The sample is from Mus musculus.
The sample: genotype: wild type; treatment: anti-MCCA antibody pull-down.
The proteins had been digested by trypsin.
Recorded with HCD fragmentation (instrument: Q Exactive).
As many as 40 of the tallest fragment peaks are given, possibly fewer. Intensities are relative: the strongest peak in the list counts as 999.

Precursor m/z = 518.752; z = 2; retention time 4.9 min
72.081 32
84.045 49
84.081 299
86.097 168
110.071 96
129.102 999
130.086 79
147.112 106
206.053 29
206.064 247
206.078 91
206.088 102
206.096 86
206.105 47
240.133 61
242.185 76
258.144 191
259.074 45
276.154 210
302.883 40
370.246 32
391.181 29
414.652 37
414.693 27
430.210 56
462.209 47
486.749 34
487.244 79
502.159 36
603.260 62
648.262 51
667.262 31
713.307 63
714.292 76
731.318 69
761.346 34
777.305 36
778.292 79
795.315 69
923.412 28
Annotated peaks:
m/z 147.112: y1 +K
m/z 276.154: y2 +E
m/z 391.181: y3 +D
m/z 667.262: y5 +M(+15.99)E
m/z 795.315: y6 +Q
m/z 923.412: y7 +K
m/z 462.209: y7^2
m/z 242.185: b2 +LK
m/z 370.246: b3 +Q
m/z 761.346: b6 +M(+15.99)ED
m/z 129.102: y1-H2O
m/z 130.086: y1-NH3
m/z 258.144: y2-H2O
m/z 603.260: y5-CH4SO
m/z 731.318: y6-CH4SO
m/z 777.305: y6-H2O
m/z 778.292: y6-NH3
m/z 430.210: y7-CH4SO^2
m/z 486.749: parent-CH4SO^2
m/z 84.045: immonium E-H2O
m/z 84.081: immonium K-NH3
m/z 86.097: immonium L/I
Top hit: LKQM(+15.99)EDEK
Confidence: very strong
PTMs: oxidation on M4
Chemical formula: C42H73N11O17S
Intensity explained: 69%
From protein: Myosin-9 (Myh9, Q8VDD5)
Residues: 1331-1338
Protein's organism: Mus musculus
Order taken from the database: M4-E5